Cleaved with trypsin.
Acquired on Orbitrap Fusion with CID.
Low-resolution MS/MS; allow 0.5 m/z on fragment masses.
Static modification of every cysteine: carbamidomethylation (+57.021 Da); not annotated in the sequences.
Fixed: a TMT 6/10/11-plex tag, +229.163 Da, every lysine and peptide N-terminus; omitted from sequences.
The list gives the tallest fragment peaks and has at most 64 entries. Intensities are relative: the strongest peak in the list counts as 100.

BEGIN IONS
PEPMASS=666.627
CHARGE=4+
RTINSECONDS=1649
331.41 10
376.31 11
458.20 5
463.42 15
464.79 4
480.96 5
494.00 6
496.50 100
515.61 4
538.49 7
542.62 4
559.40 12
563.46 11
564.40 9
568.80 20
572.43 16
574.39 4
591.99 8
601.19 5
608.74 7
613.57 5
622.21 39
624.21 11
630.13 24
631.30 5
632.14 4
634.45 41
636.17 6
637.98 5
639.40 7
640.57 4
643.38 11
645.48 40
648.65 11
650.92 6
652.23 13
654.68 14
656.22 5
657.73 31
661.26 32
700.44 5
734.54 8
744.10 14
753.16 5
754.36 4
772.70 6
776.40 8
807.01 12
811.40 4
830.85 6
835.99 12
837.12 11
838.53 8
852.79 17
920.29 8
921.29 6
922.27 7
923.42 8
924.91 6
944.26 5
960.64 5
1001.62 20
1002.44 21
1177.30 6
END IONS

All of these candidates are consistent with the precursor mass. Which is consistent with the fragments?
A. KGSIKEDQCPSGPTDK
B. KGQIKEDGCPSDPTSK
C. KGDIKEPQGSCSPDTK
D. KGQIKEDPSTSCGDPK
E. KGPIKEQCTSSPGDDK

Answer: B, KGQIKEDGCPSDPTSK. How many b and y ions does each candidate match? 4 for A, 24 for B, 6 for C, 10 for D and 2 for E.

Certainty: high
Peak assignments: y1 376.31; y2 463.42; y4 661.26; y4++ 331.41; y5 776.40; y7 960.64; y7++ 480.96; b5++ 622.21; b7++ 744.10; b9++ 852.79; b9+++ 568.80; b11+++ 630.13; b12++ 1002.44; y4-H2O 643.38; a1 559.40